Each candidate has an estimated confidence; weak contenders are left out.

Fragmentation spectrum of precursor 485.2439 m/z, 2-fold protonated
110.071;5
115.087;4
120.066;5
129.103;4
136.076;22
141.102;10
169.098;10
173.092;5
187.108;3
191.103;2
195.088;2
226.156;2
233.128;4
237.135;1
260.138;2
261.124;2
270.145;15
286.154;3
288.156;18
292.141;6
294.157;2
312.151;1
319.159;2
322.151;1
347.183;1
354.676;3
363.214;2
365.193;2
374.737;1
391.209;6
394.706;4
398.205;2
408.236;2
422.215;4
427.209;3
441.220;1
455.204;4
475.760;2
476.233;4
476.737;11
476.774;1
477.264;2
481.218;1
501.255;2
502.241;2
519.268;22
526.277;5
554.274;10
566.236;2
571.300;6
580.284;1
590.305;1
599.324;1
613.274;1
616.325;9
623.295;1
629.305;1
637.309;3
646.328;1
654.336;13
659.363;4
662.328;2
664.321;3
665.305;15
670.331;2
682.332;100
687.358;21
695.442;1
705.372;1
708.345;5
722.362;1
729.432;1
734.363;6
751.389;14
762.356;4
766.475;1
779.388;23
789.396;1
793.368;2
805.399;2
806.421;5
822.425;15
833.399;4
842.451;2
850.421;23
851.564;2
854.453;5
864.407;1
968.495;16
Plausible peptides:
1) YRYAQPAT	moderate, 70%
2) YPGHVQPAT	very low, 20%
Observed mass: 968.473 Da
Ion assignments (top candidate): 120.07 y1 | 136.08 imm Y | 141.10 int PA-CO | 169.10 int PA | 173.09 y2-H2O | 191.10 y2 | 270.15 y3-H2O | 288.16 y3 | 391.21 int RYA | 394.71 y7-H2O++ | 398.21 y4-H2O | 519.27 int RYAQ | 526.28 a4 | 554.27 b4 | 654.34 a5 | 664.32 b5-H2O | 665.31 b5-NH3 | 682.33 b5 | 751.39 a6 | 762.36 b6-NH3 | 779.39 b6 | 789.40 y7-NH3 | 806.42 y7 | 822.43 a7 | 833.40 b7-NH3 | 850.42 b7

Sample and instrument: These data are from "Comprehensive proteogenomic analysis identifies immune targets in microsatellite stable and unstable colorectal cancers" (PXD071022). The analysed material came from Homo sapiens. Experimental condition: material: primary tumor tissue (colon); clinical group: colorectal adenocarcinoma; extract: HLA class I peptides (W6/32 immunoprecipitation). No protease step here; the peptides were measured undigested. Tandem mass spectra were obtained on Orbitrap Ascend.